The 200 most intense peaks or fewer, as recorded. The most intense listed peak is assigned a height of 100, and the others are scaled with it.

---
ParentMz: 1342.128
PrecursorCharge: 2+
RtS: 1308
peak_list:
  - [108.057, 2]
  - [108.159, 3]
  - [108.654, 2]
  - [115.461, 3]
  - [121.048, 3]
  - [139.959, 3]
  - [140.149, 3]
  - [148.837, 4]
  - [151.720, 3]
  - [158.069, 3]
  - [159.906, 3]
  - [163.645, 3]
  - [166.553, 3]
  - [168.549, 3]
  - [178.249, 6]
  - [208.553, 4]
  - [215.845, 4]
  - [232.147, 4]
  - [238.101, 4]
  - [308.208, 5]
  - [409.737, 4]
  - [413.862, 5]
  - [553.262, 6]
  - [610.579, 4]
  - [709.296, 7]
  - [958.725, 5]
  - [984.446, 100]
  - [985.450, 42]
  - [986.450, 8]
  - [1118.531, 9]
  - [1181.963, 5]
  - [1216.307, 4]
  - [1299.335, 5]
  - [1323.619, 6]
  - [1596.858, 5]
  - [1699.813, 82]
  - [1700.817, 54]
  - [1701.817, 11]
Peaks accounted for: 984.446 (y8) | 1699.813 (b15) | 1700.817 (b15 iso1) | 985.450 (y8 iso1) | 1701.817 (b15 iso2) | 986.450 (y8 iso2)
Sequence: [-17.0265]-QVTLM[+15.9949]GAESTLHRFESMLDYAER (0.50); or [-17.0265]-QVTLMGAESTLHRFESM[+15.9949]LDYAER (0.10)
Precursor neutral mass: 2682.241 Da

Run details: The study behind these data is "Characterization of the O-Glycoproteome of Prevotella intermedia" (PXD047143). Taxon: Prevotella intermedia ATCC 25611 = DSM 20706. Experimental condition: strain: ATCC 25611. Digested with trypsin. Source instrument: Orbitrap Fusion Lumos.